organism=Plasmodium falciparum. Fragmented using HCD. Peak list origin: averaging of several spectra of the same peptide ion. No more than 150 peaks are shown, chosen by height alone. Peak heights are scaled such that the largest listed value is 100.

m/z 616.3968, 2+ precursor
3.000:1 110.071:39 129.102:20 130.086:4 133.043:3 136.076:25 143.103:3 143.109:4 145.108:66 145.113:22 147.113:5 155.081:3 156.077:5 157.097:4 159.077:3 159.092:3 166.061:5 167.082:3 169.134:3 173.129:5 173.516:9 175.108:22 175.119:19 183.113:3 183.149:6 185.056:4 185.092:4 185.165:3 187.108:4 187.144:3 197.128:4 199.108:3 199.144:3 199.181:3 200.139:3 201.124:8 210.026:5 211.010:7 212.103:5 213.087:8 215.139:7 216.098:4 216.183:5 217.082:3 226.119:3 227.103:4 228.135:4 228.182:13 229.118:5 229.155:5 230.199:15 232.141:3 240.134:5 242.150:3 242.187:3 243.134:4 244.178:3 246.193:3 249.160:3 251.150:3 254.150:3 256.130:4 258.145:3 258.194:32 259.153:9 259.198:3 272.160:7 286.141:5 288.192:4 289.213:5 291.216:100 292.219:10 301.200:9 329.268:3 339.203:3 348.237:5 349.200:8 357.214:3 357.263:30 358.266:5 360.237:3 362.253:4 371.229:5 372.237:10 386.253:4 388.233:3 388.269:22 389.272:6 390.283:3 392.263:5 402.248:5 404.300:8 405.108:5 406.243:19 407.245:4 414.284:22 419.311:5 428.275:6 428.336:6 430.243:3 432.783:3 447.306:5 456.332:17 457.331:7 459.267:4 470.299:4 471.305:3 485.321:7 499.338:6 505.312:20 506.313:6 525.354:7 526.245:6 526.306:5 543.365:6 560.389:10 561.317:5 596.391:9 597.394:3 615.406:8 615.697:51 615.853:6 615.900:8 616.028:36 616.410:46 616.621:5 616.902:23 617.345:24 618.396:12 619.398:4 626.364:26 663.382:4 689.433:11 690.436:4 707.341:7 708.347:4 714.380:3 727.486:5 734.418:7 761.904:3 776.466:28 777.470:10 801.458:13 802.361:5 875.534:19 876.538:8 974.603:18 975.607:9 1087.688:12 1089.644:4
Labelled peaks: 291.216 [y1 +K[+144.1021]], 406.243 [y2 +D], 505.312 [y3 +V], 618.396 [y4 +I], 689.433 [y5 +A], 776.466 [y6 +S], 875.534 [y7 +V], 974.603 [y8 +V], 258.194 [b1 +[+144.1021]-I], 357.263 [b2 +V], 456.332 [b3 +V], 543.365 [b4 +S], 727.486 [b6 +AI], 388.233 [y2-H2O], 525.354 [b4-H2O], 596.391 [b5-H2O], 230.199 [a1], 329.268 [a2], 428.336 [a3], 240.134 [internal-VSA-H2O], 254.150 [internal-SAI-H2O], 258.145 [internal-VSA], 272.160 [internal-SAI], 357.214 [internal-VVSA], 371.229 [internal-VSAI], 145.108 [intact tag], 259.198 [b1 M+1], 292.219 [y1 M+1], 358.266 [b2 M+1], 407.245 [y2 M+1], 457.331 [b3 M+1], 506.313 [y3 M+1], 597.394 [b5-H2O M+1], 619.398 [y4 M+1], 690.436 [y5 M+1], 777.470 [y6 M+1], 876.538 [y7 M+1], 975.607 [y8 M+1]
Top candidate: [+144.1021]-IVVSAIVDK[+144.1021] (confidence 0.99)
Mods: an iTRAQ 4-plex tag on the N-terminus and an iTRAQ 4-plex tag on K9 | Formula: C51[13C]6H102N12[15N]2O15 | Theoretical neutral mass: 1230.7791 Da | Share of listed intensity explained: 37% | Bond coverage: 8 of 8